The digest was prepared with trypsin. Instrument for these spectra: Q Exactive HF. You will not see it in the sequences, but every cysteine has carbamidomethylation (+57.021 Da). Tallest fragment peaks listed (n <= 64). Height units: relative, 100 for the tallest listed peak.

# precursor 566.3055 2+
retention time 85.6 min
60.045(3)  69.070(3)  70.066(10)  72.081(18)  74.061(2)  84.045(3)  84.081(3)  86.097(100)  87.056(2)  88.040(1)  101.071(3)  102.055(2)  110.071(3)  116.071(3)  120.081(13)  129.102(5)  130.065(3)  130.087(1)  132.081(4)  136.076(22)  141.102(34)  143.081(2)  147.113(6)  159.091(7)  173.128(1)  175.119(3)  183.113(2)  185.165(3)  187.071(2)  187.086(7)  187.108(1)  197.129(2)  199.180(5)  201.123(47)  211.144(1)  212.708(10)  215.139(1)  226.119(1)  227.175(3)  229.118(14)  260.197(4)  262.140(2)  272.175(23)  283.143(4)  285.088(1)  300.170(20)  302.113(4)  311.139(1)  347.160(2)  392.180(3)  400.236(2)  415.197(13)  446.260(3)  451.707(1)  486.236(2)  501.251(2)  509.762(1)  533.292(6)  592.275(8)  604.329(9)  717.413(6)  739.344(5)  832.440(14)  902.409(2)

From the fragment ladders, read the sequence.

Charge 2+ and m/z 566.3055 put the neutral mass of the precursor at 1130.596 Da.

With water plus a proton (19.018) as the starting point, the y ladder from the C-terminus reads:
y1 147.113: +128.095 = K
y2 260.197: +113.084 = L/I
y 446.260: +186.063 = a gap that fits W, or A + D, or E + G (order open)
y 533.292: +87.032 = S
y 604.329: +71.037 = A
y 717.413: +113.084 = L/I
y 832.440: +115.027 = D
What is left from the last y ion to MH+: 299.16 = a gap that fits L/I + W (order open)

Start at 1.007 (a proton) and follow the b series from the N-terminus:
b2 300.170: +299.163 = a gap that fits L/I + W (order open)
b3 415.197: +115.027 = D

From these steps alone: [299.163 Da]DLAS[186.063 Da]LK. Any L could be I.

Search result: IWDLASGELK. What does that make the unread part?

The gap of 299.163 is IW, calculated 299.163.
The gap of 186.063 is GE, calculated 186.064.
Its calculated mass is 1130.597 Da, and the precursor gives 1130.596.

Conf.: near certain
Peak assignments: 60.045 (Imm-S); 84.045 (Imm-E-H2O); 84.081 (Imm-K-NH3); 86.097 (Imm-L/I); 88.040 (Imm-D); 102.055 (Imm-E); 129.102 (y1-H2O); 130.087 (y1-NH3); 147.113 (y1); 159.091 (Imm-W); 187.071 (GE internal); 260.197 (y2); 272.175 (a2); 300.170 (b2); 302.113 (WD internal); 415.197 (b3); 446.260 (y4); 486.236 (WDLA internal); 501.251 (y9-NH3²⁺); 509.762 (y9²⁺); 533.292 (y5); 604.329 (y6); 717.413 (y7); 832.440 (y8)
Likely interfering peptide: DIYFGCLDK (2+, m/z 565.76): 229.118 (b2); 262.140 (y2); 392.180 (b3); 592.275 (y5); 739.344 (y6); 902.409 (y7)